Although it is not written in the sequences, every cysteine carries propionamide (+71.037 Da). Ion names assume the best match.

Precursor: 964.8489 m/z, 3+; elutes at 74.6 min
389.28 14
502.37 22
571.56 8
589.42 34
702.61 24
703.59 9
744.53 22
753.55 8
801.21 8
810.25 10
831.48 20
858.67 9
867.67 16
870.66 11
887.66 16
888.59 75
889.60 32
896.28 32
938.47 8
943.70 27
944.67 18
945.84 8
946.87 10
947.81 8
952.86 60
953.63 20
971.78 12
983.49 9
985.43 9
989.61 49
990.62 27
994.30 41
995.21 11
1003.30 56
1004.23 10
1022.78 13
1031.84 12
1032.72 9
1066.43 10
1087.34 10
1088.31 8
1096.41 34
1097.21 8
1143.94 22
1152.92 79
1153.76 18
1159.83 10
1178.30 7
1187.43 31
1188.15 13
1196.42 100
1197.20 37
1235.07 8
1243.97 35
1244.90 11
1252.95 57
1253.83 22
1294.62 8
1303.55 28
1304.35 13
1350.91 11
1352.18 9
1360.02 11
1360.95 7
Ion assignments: y3 389.28; y4 502.37; y5 589.42; y6 702.61; y7 831.48; y8 888.59; y9 989.61; y11 1159.83; b14++ 753.55; b15++ 810.25; b16++ 867.67; b17++ 896.28; b18++ 952.86; b19++ 1003.30; b20++ 1031.84; b21++ 1096.41; b22++ 1152.92; b24++ 1252.95; b25++ 1303.55; b26++ 1360.02; y8-H2O 870.66; b9-NH3 938.47; b15-H2O++ 801.21; b18-H2O++ 943.70; b19-H2O++ 994.30; b20-H2O++ 1022.78; b21-H2O++ 1087.34; b26-H2O++ 1350.91; b16-H2O++ or b8 858.67; y22++ or b23++ 1196.42; y6 isotope 703.59; y8 isotope 889.60; y9 isotope 990.62
Peptide call: TLTDAEINPVHQSVLDGLTGELSLTLR
Confidence: 0.99
Other contenders: nothing close
Elemental formula: C125H210N34O44 | Theoretical neutral mass: 2891.5240 Da | Precursor error: +0.3 ppm | Explained intensity: 69% | Backbone bonds with an ion: 13 of 26 | Neutral mass: 2891.525 Da | Stretches of unproven order: T1-V14

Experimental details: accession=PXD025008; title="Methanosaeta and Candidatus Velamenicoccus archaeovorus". The sample: run type: fraction series; organism: Methanosaeta and Candidatus Velamenicoccus archaeovorus (enrichment culture); material: cells; medium: methanogenic medium with limonene as carbon source; extract: 10 000 S pellet (10kS cells); fraction: gel slice 04. The protease used was trypsin. Recorded with CID fragmentation (instrument: LTQ Orbitrap Velos). Fragments were measured at unit resolution, so match them within 0.5 m/z.